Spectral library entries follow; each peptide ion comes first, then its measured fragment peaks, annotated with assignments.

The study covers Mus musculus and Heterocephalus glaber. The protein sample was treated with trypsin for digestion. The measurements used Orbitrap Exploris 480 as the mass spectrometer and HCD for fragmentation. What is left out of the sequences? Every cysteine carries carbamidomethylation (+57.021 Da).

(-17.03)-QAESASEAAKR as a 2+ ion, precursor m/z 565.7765
141.1361 8
143.8723 6
155.0820 8 a2
169.8591 6
175.1191 16 y1
183.0775 9 b2
199.0723 11
227.9361 44
288.1186 6 internal-AES
312.1203 18 b3
331.1844 11 y6^2
366.7047 8 y7^2
374.2505 15 y3
381.1410 30 b4-H2O
399.1512 15 b4
410.2206 17 y8^2
445.2879 35 y4
452.1809 21 b5-H2O
456.7307 7
465.7373 14 y9-H2O^2
556.7697 17 p-H2O^2
574.3318 30 y5
661.3657 100 y6
668.2588 9 b7-H2O
732.3978 39 y7
819.4347 33 y8
Confidence: confident

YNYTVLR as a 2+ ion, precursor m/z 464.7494
136.0762 34 imm Y
185.1648 9
227.9437 100
278.1115 10 b2
388.9768 8
488.3226 11 y4
651.3845 27 y5
686.8896 8
748.4055 9 y6-NH3
765.4274 14 y6
Confidence: confident